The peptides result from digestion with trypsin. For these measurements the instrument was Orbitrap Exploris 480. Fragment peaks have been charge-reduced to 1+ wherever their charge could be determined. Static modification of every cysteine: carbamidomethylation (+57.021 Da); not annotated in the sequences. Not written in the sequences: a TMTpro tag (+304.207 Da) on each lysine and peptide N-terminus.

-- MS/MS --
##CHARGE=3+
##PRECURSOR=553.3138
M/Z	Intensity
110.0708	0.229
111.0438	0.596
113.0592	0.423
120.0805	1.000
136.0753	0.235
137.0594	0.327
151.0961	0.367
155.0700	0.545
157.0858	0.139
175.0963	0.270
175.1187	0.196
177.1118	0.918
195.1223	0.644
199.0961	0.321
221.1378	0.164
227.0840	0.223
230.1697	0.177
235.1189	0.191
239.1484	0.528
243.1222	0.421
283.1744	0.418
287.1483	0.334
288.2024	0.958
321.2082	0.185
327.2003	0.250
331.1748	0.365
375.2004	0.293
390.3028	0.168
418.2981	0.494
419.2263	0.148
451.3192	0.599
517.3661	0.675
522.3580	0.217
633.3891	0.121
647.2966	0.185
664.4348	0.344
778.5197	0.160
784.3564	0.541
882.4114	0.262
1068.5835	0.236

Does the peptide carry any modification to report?
No, none.

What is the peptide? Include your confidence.
IVFLPHEDDLR
Assignment confidence: almost certain, 99%

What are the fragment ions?
110.07 [imm(H)]; 120.08 [imm(F)]; 175.12 [y1]; 288.20 [y2]; 390.30 [a1]; 418.30 [b1]; 517.37 [b2]; 647.30 [y5]; 664.43 [b3]; 784.36 [y6]

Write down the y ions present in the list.
y1, y2, y5 and y6.

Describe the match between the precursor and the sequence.
Calculated m/z: 553.3126; error: +2.2 ppm.

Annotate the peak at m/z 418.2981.
m/z 418.2981 = b1; the first residue (I), charge 1+.

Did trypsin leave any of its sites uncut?
It has none.